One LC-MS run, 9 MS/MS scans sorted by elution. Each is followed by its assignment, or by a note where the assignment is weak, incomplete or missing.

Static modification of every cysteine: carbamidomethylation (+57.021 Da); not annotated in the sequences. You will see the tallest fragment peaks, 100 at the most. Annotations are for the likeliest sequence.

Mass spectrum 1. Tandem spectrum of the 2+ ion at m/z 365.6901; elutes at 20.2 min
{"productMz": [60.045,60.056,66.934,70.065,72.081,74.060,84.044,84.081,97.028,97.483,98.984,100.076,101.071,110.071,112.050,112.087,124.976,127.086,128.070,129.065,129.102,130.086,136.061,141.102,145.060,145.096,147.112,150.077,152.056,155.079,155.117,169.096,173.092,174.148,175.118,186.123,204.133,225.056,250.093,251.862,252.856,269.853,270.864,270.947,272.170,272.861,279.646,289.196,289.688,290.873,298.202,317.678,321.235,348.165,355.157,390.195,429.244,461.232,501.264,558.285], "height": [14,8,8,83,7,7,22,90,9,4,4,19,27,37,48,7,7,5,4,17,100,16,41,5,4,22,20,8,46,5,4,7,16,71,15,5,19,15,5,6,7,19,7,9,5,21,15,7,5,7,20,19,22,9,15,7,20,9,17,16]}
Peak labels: 147.112: y1+ +K, 204.133: y2+ +G, 390.195: y4+ +AD, 461.232: y5+ +A, 558.285: y6+ +P, 279.646: y6++, 173.092: b2+ +AT, 129.102: y1-H2O+, 130.086: y1-NH3+, 186.123: y2-H2O+, 155.079: b2-H2O+, 145.096: a2+, 355.157: int(PAAD), 70.065: immonium P, 74.060: immonium T, 84.081: immonium K-NH3
Peptide: ATPAADGK
ID confidence: 0.85

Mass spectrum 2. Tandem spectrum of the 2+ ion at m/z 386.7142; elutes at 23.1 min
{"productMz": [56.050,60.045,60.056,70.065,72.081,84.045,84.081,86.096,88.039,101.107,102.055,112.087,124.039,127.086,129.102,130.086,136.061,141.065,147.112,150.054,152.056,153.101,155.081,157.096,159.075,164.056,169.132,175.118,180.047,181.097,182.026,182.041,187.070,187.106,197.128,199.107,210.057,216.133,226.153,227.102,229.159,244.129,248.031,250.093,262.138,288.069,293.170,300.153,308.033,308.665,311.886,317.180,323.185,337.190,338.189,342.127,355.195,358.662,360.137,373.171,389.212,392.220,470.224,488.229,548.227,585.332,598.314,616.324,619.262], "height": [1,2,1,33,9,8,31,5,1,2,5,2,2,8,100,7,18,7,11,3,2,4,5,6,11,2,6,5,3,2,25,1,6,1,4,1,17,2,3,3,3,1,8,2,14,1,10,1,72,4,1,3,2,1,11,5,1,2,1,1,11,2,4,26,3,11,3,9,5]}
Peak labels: no assignments
Peptide: none found

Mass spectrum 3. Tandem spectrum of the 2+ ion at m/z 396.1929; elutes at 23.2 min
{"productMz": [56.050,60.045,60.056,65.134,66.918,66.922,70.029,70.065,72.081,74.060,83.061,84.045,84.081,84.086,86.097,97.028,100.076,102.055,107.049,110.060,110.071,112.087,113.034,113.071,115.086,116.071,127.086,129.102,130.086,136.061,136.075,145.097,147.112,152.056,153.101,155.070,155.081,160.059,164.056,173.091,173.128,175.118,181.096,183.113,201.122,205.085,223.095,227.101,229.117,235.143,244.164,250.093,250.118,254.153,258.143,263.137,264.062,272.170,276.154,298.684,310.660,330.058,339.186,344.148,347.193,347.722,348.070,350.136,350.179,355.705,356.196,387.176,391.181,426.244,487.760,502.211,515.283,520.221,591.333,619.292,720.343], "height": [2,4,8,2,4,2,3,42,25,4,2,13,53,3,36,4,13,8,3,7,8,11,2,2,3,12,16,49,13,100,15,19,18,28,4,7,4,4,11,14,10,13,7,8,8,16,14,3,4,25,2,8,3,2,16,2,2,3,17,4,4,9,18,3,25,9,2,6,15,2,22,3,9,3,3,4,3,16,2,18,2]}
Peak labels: 147.112: y1+ +K, 276.154: y2+ +E, 391.181: y3+ +D, 520.221: y4+ +E, 619.292: y5+ +V, 720.343: y6+ +T, 173.091: b2+ +AT, 129.102: y1-H2O+, 130.086: y1-NH3+, 258.143: y2-H2O+, 502.211: y4-H2O+, 155.081: b2-H2O+, 254.153: b3-H2O+, 145.097: a2+, 244.164: a3+, 72.081: immonium V, 74.060: immonium T, 84.045: immonium E-H2O, 84.081: immonium K-NH3, 102.055: immonium E
Peptide: ATVEDEK
ID confidence: 0.95

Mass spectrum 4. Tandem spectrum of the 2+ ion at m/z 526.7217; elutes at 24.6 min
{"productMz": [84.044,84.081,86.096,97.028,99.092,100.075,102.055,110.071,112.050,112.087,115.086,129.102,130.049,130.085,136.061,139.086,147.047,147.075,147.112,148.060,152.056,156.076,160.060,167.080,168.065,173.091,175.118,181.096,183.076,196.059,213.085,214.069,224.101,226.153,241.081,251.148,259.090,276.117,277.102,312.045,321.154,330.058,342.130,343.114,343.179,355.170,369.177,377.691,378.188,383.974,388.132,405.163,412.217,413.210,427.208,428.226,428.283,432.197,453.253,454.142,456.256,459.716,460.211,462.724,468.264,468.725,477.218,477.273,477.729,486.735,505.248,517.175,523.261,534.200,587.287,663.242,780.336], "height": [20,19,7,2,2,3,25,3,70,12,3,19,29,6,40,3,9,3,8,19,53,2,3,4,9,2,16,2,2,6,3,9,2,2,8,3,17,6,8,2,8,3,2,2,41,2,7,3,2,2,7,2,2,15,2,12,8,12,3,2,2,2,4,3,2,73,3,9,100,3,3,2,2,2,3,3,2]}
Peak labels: no assignments
Peptide: no confident match

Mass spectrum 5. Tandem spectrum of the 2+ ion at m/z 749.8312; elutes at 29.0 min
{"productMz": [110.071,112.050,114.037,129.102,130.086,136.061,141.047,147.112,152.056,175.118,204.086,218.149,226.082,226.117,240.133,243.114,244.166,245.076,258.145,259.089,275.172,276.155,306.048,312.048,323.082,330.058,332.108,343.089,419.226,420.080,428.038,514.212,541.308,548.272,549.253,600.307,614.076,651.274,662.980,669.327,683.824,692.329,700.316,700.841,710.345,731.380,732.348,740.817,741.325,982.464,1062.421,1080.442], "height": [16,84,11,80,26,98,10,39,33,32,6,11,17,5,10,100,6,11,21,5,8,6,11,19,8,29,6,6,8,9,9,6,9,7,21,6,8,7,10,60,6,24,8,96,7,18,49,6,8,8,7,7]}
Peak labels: 147.112: y1+ +K, 275.172: y2+ +Q, 419.226: y4+ +GS, 548.272: y5+ +E, 732.348: y7+ +PS, 514.212: y9++ +QS(ph), 692.329: y12++ +SLR, 600.307: b5+, 1080.442: b9+, 129.102: y1-H2O+, 130.086: y1-NH3+, 258.145: y2-NH3+, 669.327: b6-H3PO4+, 982.464: b9-H3PO4+, 1062.421: b9-H2O+, 700.841: precursor-H3PO4++, 740.817: precursor-H2O++, 741.325: precursor-NH3++
Peptide: DSLRQS(ph)PSEGSQK
ID confidence: 0.95

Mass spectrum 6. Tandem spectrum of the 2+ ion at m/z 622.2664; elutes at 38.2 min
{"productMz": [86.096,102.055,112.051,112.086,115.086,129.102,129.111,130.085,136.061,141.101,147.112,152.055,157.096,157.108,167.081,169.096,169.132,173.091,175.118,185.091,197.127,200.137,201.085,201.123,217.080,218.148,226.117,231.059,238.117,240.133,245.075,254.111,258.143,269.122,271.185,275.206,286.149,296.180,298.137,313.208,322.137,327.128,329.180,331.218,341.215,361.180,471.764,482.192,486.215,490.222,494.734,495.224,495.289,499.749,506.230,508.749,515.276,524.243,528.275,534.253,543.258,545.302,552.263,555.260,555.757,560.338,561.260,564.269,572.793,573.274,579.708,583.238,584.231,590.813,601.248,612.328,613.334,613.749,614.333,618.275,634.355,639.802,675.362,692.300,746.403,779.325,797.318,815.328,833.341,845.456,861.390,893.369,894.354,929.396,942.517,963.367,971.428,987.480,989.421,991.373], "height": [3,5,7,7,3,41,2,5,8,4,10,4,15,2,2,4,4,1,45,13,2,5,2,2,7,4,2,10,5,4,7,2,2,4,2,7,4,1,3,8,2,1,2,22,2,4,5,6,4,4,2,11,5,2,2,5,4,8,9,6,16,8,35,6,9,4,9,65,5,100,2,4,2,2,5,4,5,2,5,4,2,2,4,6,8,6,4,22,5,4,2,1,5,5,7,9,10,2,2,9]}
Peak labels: no assignments
Peptide: unassigned

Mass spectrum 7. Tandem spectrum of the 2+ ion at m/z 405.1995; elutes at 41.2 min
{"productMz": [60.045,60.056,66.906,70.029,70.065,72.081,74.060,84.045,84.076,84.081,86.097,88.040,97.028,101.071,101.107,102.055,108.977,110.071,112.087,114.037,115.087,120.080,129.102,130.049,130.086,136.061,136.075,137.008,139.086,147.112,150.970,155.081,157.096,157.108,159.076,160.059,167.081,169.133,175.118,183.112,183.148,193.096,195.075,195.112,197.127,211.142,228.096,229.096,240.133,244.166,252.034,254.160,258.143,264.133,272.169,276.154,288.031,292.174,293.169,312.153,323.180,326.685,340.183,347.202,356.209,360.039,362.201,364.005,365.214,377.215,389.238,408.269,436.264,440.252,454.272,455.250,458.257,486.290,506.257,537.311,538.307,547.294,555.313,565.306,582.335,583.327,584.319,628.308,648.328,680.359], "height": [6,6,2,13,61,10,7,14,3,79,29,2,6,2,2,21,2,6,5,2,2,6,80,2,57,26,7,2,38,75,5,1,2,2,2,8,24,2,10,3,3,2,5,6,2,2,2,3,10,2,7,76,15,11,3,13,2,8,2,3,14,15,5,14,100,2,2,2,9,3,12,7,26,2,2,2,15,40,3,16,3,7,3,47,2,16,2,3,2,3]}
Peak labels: no assignments
Peptide: no reliable match

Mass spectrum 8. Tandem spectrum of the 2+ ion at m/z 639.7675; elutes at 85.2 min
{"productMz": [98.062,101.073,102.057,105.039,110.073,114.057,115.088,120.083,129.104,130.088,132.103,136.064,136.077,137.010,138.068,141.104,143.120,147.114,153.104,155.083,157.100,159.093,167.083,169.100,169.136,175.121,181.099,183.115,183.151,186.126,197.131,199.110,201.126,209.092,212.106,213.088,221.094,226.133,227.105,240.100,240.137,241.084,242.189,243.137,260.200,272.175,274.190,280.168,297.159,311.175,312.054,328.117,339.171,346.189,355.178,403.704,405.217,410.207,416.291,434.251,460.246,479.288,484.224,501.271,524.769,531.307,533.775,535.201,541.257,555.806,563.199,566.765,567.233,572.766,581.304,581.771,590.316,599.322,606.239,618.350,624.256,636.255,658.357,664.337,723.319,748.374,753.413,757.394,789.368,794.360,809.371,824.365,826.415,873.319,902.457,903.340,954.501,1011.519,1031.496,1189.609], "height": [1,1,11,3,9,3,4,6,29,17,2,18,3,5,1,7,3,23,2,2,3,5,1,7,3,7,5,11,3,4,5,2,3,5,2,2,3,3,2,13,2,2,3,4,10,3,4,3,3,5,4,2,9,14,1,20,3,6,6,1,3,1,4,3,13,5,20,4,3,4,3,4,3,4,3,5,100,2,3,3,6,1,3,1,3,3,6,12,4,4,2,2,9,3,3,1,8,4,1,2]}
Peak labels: no assignments
Peptide: no confident match

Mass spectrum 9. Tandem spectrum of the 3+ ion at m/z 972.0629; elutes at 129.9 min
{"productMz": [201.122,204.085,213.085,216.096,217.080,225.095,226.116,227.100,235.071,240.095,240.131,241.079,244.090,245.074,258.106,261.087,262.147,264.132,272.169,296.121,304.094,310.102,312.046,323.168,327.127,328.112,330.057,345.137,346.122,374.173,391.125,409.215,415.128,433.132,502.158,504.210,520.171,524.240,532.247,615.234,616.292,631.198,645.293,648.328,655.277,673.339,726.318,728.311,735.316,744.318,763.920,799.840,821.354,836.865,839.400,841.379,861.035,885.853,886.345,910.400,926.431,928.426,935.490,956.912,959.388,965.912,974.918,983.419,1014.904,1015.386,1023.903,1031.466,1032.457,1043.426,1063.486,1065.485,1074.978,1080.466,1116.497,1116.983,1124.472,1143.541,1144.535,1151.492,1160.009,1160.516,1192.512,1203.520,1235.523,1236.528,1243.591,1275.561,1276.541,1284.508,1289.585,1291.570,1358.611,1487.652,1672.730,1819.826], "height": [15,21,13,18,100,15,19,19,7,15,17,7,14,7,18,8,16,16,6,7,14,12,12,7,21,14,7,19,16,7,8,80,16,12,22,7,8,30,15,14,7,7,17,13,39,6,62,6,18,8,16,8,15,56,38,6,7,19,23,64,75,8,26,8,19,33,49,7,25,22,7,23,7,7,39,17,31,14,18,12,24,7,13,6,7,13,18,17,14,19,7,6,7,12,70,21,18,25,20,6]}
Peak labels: no assignments
Peptide: unidentified

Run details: The study's record names Macaca mulatta and Rattus norvegicus. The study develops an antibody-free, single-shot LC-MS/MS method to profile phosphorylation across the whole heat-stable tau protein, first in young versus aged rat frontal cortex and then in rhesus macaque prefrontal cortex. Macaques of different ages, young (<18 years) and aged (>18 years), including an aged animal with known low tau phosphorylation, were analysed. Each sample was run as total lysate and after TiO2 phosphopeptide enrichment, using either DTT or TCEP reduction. Digestion was done with trypsin. The mass spectrometer used for acquisition was Q Exactive.